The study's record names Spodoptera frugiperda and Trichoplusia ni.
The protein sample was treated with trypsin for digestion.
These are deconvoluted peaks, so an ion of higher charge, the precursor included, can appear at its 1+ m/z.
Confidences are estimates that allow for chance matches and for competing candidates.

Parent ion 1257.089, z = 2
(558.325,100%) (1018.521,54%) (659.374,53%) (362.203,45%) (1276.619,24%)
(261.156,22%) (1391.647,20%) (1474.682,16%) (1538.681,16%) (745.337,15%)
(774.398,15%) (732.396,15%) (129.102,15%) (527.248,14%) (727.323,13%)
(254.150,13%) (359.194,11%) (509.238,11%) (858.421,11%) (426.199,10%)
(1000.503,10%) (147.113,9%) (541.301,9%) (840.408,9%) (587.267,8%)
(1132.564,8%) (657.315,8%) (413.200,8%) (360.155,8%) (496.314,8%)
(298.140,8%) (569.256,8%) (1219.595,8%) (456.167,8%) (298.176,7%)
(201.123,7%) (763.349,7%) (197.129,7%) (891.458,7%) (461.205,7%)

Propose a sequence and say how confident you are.
ASISSSETLVM[+15.9949]N[+0.9840]GSNPFDTPVTNK (confidence 0.99)

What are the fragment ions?
129.102 → y1-H2O
147.113 → y1
197.129 → PV internal
201.123 → SI internal
254.150 → b3-H2O
261.156 → y2
298.176 → TPV internal
359.194 → b4
360.155 → PFD internal
362.203 → y3
413.200 → DTPV internal
461.205 → PFDT internal
541.301 → y5-NH3
558.325 → y5
659.374 → y6
745.337 → b8-H2O
763.349 → b8
774.398 → y7
858.421 → b9-H2O
1000.503 → y9-H2O
1018.521 → y9
1132.564 → y10
1219.595 → y11
1276.619 → y12
1391.647 → y13
1474.682 → y14-CH4SO
1538.681 → y14

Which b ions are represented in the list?
b4 and b8.

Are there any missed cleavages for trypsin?
None present.

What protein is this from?
Rabankyrin-5 (LOC118274520, A0A9R0EP20, Spodoptera frugiperda), residues 415 to 438; number of other genes with the same peptide: 2.

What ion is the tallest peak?
For m/z 558.325, the assignment is y5: the last 5 residues (PVTNK), charge 1+.